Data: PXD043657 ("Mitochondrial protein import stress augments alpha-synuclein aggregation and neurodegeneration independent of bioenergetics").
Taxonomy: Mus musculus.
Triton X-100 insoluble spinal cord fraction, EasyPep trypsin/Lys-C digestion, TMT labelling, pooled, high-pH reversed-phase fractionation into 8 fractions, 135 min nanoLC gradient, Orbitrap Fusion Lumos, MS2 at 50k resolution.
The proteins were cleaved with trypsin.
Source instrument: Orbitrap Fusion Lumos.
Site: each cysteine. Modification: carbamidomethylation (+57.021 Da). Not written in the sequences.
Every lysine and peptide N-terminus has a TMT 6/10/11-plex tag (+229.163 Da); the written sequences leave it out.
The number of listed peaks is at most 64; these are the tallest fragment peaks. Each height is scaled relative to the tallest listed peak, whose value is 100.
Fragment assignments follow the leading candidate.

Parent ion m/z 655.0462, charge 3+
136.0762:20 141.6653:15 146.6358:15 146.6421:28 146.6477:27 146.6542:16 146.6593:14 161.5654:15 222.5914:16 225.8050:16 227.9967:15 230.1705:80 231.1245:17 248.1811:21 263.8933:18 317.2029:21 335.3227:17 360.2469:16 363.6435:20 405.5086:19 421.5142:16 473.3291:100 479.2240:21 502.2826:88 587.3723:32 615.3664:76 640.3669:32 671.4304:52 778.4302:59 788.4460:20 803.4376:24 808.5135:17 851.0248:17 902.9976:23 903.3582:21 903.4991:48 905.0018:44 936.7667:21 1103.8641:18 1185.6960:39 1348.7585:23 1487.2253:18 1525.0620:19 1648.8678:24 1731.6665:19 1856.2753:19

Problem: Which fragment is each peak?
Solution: {"y(2)+ +PK": 473.33, "y(4)+ +PT": 671.43, "y(8)+": 1185.70, "y(9)+ +Y": 1348.76, "y(11)++ +NI": 788.45, "b(1)+ +S": 317.20, "b(3)+ +AN": 502.28, "b(4)+ +I": 615.37, "b(5)+ +Y": 778.43, "a(2)+": 360.25, "a(4)+": 587.37, "Y immonium": 136.08, "whole tag": 230.17}

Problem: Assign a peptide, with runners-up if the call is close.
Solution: SANIYPNFRPTPK
Est. probability: 99%

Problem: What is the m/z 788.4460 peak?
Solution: The ion y(11)++ accounts for m/z 788.4460: the last 11 residues (NIYPNFRPTPK), charge 2+.

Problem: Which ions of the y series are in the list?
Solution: y2, y4, y8, y9 and y11.

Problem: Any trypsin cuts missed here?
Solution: No missed sites.